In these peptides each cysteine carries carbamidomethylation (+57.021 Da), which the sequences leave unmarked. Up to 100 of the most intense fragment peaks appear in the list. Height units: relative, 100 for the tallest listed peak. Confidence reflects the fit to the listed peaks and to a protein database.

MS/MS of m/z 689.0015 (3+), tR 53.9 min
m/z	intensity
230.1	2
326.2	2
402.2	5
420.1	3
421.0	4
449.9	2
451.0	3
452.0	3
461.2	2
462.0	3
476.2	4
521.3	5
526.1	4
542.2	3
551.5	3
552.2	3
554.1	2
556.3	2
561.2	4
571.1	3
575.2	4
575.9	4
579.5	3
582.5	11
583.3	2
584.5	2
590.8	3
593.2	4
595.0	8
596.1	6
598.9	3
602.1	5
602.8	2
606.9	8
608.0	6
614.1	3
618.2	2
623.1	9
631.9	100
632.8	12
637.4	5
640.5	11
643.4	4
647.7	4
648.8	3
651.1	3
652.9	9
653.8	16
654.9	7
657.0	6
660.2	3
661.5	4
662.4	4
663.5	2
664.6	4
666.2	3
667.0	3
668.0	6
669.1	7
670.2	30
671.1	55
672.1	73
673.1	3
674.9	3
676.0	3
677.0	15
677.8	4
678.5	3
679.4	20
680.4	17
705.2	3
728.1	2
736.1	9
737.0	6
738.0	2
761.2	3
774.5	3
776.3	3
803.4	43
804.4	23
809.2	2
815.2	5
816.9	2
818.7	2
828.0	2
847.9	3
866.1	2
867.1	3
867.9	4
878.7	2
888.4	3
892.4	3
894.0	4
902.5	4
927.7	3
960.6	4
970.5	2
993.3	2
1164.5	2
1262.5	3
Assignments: [(631.9, "b11²⁺"), (803.4, "y7"), (804.4, "y7 iso1"), (582.5, "b10²⁺"), (736.1, "y13²⁺"), (623.1, "b11-H2O²⁺"), (902.5, "y8"), (1262.5, "b11")]
Best candidate: HCPAEPPTCLVPLPEGYK - probable
Modifications: only the fixed ones
Molecular formula: C92H141N23O27S2
Calculated monoisotopic mass: 2063.9809 Da
Explained intensity: 27%
Measured neutral mass: 2063.983 Da

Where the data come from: Proteolysis was carried out with trypsin. The technique used to fragment the peptides was CID. Fragment masses are of low resolution, good to about 0.5 m/z.